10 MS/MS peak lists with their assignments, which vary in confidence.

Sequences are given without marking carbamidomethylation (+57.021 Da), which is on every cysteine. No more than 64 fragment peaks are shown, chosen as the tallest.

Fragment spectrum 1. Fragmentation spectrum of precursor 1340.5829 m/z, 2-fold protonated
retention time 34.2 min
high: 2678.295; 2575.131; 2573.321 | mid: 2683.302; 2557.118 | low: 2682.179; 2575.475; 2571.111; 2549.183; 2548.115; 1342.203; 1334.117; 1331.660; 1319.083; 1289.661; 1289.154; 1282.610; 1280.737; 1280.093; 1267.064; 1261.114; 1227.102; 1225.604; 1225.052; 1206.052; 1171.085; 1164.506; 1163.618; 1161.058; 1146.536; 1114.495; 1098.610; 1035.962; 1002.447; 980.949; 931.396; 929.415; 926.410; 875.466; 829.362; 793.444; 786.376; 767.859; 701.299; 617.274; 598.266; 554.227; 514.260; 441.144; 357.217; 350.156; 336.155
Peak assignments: no assignments
Match: not identified

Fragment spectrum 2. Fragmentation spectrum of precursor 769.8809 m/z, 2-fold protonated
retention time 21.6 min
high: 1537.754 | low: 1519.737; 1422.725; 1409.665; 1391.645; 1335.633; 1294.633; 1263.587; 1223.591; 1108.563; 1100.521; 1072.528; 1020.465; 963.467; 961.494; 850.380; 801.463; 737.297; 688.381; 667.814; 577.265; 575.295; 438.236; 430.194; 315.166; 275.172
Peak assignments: no assignments
Match: unidentified

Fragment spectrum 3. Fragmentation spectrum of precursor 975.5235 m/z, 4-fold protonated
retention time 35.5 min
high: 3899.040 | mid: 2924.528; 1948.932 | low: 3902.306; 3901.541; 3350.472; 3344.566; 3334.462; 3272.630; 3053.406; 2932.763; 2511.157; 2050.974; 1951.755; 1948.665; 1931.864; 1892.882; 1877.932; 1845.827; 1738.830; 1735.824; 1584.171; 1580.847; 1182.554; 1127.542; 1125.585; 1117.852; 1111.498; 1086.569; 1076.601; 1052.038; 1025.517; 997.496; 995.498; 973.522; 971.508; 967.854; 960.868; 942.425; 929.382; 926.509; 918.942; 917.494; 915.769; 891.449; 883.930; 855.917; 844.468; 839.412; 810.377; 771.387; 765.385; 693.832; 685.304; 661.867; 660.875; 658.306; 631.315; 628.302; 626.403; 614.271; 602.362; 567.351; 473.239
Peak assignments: no assignments
Match: unknown

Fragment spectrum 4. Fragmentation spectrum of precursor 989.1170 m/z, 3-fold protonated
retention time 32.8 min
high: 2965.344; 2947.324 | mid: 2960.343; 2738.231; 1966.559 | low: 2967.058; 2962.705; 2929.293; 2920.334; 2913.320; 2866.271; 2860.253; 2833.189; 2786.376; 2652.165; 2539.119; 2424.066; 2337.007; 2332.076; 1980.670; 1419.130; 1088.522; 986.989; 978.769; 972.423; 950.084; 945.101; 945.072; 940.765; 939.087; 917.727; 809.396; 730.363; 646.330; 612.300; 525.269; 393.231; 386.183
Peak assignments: no assignments
Match: no confident match

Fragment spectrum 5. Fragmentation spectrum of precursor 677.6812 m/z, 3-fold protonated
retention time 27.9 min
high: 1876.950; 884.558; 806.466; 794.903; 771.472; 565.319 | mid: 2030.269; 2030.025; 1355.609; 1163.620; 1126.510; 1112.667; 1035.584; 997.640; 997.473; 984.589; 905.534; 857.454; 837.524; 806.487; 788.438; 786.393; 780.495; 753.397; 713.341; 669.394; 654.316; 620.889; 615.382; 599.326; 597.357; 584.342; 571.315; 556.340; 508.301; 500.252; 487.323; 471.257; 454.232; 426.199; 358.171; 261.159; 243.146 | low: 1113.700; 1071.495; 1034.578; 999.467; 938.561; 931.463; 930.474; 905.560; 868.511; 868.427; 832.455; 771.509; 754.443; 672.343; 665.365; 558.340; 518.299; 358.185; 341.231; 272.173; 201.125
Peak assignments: no assignments
Match: no peptide assigned

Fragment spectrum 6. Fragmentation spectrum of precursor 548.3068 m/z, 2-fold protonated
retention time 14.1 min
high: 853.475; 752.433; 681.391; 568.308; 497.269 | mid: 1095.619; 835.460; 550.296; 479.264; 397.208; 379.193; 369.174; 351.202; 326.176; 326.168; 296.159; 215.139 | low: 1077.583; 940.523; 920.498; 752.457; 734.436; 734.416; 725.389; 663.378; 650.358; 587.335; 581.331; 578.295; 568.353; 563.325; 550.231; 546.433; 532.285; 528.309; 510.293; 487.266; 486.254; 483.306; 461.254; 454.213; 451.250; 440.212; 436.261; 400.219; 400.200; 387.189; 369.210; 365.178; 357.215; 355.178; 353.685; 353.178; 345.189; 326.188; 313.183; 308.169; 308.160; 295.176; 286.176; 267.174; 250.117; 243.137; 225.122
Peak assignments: no assignments
Match: unidentified

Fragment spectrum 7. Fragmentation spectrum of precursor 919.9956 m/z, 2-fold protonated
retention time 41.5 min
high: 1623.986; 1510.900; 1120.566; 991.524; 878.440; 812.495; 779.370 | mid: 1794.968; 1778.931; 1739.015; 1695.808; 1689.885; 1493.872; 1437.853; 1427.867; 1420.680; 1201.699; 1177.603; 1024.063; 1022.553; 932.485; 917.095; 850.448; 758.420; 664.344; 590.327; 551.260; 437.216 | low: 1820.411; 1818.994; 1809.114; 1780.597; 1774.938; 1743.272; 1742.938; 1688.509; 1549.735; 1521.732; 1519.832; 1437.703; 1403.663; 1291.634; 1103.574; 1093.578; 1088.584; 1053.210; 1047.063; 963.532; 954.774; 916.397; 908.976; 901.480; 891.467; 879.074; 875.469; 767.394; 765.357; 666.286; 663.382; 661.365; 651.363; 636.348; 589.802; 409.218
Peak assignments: no assignments
Match: unassigned

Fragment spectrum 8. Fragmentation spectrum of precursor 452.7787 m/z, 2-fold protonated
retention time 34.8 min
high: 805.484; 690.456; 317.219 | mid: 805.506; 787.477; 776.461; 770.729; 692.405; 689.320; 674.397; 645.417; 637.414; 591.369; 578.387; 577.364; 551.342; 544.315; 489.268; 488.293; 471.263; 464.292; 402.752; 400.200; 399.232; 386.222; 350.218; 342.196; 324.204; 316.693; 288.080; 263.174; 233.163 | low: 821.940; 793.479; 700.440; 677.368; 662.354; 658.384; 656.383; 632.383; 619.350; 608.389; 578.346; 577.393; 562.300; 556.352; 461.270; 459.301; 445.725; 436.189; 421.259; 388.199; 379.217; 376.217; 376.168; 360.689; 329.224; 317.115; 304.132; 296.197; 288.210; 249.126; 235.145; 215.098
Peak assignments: 317.219 [y3], 464.292 [y4], 690.456 [y6], 805.484 [y7], 787.477 [y7-H2O]
Match: VDLLFLGK
Confidence in the match: high

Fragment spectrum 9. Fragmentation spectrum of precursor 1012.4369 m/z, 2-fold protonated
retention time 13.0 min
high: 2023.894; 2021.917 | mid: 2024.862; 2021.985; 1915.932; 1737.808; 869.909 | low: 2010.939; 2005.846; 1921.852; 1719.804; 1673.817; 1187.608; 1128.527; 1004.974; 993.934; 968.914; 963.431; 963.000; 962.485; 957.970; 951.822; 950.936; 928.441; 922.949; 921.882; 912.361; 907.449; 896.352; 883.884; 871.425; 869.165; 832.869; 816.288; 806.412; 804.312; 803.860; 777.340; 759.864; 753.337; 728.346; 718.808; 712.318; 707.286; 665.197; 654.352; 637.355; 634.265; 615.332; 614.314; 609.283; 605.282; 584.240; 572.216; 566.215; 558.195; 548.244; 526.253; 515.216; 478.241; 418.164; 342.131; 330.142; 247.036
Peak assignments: no assignments
Match: no reliable match

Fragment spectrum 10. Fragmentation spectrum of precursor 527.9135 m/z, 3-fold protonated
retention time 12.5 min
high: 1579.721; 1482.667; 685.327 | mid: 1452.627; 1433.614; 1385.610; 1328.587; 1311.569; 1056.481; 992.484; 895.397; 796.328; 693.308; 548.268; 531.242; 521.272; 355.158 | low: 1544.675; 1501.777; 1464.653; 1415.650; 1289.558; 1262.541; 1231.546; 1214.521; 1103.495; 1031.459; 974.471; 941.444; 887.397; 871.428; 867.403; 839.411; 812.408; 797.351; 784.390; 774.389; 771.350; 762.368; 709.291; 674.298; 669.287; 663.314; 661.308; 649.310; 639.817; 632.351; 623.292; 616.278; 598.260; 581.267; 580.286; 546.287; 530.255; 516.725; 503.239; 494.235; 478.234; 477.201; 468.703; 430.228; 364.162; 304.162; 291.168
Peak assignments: no assignments
Match: none found

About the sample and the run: The sample comes from Mus musculus. Proteins interacting with YBX1 were immunoprecipitated from total lysate of mouse bone marrow myeloma cells using a YBX1 antibody and identified by mass spectrometry. Sample details: material: bone marrow myeloma cells; treatment: immunoprecipitation with anti-YBX1 antibody; extract: YBX1 immunoprecipitate, in-gel trypsin digest. The digest was prepared with trypsin. The fragmentation method was CID, and the measurements were made on Q Exactive HF.